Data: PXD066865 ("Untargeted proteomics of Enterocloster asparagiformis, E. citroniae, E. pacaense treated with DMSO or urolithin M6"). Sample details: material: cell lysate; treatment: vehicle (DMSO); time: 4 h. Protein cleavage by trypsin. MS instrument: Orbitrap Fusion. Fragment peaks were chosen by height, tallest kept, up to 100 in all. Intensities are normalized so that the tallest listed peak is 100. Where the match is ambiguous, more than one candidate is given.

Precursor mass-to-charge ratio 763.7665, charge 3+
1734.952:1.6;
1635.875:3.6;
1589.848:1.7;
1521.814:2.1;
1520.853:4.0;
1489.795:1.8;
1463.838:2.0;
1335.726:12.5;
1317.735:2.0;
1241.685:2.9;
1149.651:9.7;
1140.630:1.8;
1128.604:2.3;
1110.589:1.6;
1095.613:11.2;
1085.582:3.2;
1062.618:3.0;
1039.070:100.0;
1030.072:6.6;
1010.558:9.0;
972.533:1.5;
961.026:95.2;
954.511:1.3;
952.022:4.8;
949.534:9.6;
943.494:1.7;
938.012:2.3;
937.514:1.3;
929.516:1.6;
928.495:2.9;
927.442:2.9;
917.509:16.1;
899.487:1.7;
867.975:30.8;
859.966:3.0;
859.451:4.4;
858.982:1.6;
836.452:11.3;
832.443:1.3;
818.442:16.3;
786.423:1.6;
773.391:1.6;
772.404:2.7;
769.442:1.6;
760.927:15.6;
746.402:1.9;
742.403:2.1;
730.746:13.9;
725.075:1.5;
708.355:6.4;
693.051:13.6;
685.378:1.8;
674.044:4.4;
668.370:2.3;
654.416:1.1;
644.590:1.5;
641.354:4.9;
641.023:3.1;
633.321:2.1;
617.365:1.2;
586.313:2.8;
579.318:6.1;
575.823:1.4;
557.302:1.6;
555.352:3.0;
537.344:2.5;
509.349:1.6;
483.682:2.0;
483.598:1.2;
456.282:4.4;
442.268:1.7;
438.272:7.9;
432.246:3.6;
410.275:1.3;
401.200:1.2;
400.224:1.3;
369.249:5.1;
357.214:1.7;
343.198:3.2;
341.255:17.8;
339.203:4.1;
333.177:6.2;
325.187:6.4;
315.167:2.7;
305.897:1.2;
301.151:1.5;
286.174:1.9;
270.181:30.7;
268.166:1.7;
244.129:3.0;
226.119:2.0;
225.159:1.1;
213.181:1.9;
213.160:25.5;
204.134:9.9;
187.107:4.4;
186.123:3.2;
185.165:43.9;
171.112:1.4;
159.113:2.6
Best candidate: VLGVSVVDGKWSIIKEFVEGK
Match confidence: 99%
Also possible: none found
PTMs: none
Elemental formula: C107H173N25O30
Calculated monoisotopic mass: 2288.2780 Da
Taxon: Enterocloster citroniae
Peak identities: y2 at 204.134; y3 at 333.177; y4 at 432.246; y5 at 579.318; y6 at 708.355; y7 at 836.452; y8 at 949.534; y9 at 1062.618; y10 at 1149.651; y11 at 1335.726; y11++ at 668.370; y12 at 1463.838; y13 at 1520.853; y13++ at 760.927; y14 at 1635.875; y14++ at 818.442; y15 at 1734.952; y15++ at 867.975; y16++ at 917.509; y17++ at 961.026; y18++ at 1010.558; y18+++ at 674.044; y19++ at 1039.070; y19+++ at 693.051; y20++ at 1095.613; y20+++ at 730.746; b2 at 213.160; b3 at 270.181; b4 at 369.249; b5 at 456.282; b6 at 555.352; b7 at 654.416; b8 at 769.442; y2-H2O at 186.123; y2-NH3 at 187.107; y3-H2O at 315.167; y17-H2O++ at 952.022; y19-H2O++ at 1030.072; b5-H2O at 438.272; b6-H2O at 537.344; a2 at 185.165; a4 at 341.255; int. LG at 171.112; int. GVS-H2O at 226.119; int. GVS at 244.129; int. VSV-H2O at 268.166; int. VSV at 286.174; int. DGK at 301.151; int. GVSV at 343.198; int. LGVS at 357.214; int. SVVD at 401.200